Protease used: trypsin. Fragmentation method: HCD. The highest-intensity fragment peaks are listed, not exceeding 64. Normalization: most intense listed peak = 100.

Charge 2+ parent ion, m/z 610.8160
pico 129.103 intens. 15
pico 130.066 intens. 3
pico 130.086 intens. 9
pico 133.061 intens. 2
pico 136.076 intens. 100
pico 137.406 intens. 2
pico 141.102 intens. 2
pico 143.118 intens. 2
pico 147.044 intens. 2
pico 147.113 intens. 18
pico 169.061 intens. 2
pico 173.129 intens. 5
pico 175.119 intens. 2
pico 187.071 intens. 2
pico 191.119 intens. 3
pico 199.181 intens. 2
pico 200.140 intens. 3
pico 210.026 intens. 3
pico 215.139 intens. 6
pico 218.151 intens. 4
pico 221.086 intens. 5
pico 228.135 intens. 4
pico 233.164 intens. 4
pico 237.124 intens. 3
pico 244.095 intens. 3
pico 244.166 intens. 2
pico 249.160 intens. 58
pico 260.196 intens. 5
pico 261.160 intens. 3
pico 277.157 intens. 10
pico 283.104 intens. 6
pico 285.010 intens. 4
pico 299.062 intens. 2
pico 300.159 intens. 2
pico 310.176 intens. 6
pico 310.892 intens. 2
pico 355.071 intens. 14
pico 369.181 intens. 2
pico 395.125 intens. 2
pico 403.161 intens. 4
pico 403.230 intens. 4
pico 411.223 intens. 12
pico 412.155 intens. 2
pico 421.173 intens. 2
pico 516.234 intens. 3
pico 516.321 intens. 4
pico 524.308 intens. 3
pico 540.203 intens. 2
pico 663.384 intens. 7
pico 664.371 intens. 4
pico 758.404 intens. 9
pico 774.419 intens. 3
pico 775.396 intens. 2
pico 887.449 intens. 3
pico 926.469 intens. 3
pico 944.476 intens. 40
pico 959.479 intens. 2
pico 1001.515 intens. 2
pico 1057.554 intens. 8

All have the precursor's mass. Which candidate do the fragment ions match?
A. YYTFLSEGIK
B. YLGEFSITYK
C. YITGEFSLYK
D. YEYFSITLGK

Final answer: B, YLGEFSITYK. Matched b and y ions by option: 3 for A, 9 for B, 5 for C and 2 for D.

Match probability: 99%
Peak assignments:
| m/z | ion |
|---|---|
| 129.103 | y1-H2O |
| 130.086 | y1-NH3 |
| 136.076 | imm(Y) |
| 147.113 | y1 |
| 169.061 | int GE-H2O |
| 187.071 | int GE |
| 215.139 | int IT |
| 249.160 | a2 |
| 277.157 | b2 |
| 310.176 | y2 |
| 411.223 | y3 |
| 421.173 | int GEFS |
| 524.308 | y4 |
| 758.404 | y6 |
| 887.449 | y7 |
| 926.469 | y8-H2O |
| 944.476 | y8 |
| 1057.554 | y9 |